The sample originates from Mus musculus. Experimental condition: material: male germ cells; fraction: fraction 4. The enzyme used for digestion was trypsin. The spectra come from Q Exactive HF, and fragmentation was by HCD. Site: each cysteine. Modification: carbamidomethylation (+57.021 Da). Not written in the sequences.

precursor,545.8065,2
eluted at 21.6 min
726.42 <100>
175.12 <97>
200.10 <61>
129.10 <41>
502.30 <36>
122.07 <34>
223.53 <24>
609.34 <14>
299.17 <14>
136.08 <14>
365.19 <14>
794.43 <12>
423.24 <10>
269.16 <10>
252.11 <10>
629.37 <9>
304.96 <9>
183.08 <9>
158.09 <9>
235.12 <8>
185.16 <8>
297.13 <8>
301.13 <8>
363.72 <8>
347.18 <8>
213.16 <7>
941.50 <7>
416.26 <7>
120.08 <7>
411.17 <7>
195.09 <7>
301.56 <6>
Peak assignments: {"726.42": "y7", "175.12": "y1", "365.19": "b3", "423.24": "b8^2+", "252.11": "int. NH", "629.37": "y6", "158.09": "y1-NH3", "235.12": "int. HP", "363.72": "y7^2+", "347.18": "b3-H2O", "416.26": "y4"}
Likeliest peptide: LNHPNVVAAR (0.98)
Formula: C47H79N17O13; Error: -5.4 ppm; Matched intensity: 45%; Bonds covered: 5 of 9; From protein: Inhibitor of nuclear factor kappa-B kinase subunit beta (Ikbkb, O88351); Residues: 68-77; Taxon: Mus musculus; Order not fixed by the main ion series: L1-H3, N5-V6, V7-A8